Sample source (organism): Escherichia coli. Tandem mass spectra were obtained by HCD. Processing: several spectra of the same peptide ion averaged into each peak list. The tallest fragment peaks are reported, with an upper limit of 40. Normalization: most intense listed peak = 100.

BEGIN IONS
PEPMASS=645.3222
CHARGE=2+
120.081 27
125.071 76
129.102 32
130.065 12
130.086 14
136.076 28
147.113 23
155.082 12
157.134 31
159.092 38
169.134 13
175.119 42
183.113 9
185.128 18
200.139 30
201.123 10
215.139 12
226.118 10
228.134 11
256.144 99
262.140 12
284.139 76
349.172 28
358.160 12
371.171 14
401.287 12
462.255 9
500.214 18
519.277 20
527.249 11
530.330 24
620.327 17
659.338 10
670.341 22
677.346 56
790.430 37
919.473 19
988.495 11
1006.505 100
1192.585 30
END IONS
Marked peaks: 147.113 is y1 +K, 262.140 is y2 +D, 349.172 is y3 +S, 462.255 is y4 +L, 519.277 is y5 +G, 620.327 is y6 +T, 677.346 is y7 +G, 790.430 is y8 +I, 919.473 is y9 +E, 1006.505 is y10 +S, 1192.585 is y11 +W, 284.139 is b2 +PW, 371.171 is b3 +S, 500.214 is b4 +E, 129.102 is y1-H2O, 130.086 is y1-NH3, 659.338 is y7-H2O, 988.495 is y10-H2O, 256.144 is a2, 183.113 is internal LS-H2O, 201.123 is internal LS, 159.092 is imm(W)
Top hit: PWSEIGTGLSDK
ID confidence: 0.99
Elemental formula: C57H88N14O20 | Matched intensity: 63% | Protein: Hydrogenase-1 large chain (hyaB, P0ACD8) | Position in protein: 288-299